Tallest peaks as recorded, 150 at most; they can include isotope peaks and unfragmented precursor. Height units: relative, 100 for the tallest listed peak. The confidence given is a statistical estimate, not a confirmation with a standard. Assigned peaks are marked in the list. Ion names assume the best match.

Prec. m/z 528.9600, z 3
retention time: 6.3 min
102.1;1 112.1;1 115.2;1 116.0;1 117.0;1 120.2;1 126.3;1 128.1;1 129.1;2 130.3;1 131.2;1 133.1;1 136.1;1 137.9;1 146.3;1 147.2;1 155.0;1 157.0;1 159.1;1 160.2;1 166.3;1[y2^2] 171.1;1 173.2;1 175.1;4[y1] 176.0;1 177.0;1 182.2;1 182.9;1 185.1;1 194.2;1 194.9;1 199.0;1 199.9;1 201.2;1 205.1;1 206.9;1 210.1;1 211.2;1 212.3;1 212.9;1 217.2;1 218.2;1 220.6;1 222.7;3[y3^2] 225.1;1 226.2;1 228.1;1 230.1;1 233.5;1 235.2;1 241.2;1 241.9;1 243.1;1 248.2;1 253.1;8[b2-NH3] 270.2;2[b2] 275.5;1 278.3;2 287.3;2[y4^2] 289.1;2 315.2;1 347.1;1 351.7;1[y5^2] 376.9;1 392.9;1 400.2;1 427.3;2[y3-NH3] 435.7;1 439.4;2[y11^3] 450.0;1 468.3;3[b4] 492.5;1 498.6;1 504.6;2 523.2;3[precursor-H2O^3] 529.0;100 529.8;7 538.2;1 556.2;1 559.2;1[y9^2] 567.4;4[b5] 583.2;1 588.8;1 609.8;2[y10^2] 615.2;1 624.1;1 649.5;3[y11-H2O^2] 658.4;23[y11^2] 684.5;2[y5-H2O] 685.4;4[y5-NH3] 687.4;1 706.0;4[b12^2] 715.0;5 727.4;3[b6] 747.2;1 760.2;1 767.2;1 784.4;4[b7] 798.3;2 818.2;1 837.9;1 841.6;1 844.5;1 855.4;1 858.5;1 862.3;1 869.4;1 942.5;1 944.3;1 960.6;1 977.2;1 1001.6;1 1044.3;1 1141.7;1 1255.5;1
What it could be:
1. LRPTVC[Carbamidomethyl]GVEELRR: 99%
Precursor mass error: +1.0 ppm
Share of listed intensity explained: 34%
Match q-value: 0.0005
Observed mass: 1583.858 Da
Order not shown by the fragments: L1-R2

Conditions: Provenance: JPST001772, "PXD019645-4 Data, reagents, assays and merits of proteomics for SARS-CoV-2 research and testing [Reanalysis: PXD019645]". Proteins were cut into peptides with trypsin. The spectra were recorded on Orbitrap Fusion Lumos. Fragments were measured at unit resolution, so match them within 0.5 m/z.